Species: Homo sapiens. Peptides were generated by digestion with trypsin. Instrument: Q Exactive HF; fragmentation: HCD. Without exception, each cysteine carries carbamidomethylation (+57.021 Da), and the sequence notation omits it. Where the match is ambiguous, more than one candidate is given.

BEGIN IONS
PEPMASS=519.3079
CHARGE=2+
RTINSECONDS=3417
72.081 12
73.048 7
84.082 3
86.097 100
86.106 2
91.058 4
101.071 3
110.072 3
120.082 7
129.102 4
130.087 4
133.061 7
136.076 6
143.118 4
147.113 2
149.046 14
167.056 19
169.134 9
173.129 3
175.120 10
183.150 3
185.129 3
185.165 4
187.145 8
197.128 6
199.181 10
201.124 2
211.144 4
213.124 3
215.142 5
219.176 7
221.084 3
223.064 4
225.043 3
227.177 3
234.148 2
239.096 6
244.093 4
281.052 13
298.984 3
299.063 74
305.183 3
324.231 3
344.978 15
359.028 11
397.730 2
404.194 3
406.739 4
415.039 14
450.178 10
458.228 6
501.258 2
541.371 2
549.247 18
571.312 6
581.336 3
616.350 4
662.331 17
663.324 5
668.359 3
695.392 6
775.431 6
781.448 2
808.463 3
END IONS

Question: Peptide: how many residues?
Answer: It has 9 residues.

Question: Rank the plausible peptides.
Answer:
- KQLSSTVFK, confident, 98%

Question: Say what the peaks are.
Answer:
immonium L/I: 86.097
immonium V: 72.081
immonium F: 120.082
y1-NH3: 130.087
y1-H2O: 129.102
y6: 668.359
y5: 581.336
immonium K-NH3: 84.082
immonium Q: 101.071
y1: 147.113
y7: 781.448
Probably mixed in: LTDQLPLIIVCDR, charge 3, m/z 519.29; its peaks: y1 175.120, y3 450.178, b4 458.228, y4 549.247, b5 571.312, y5 662.331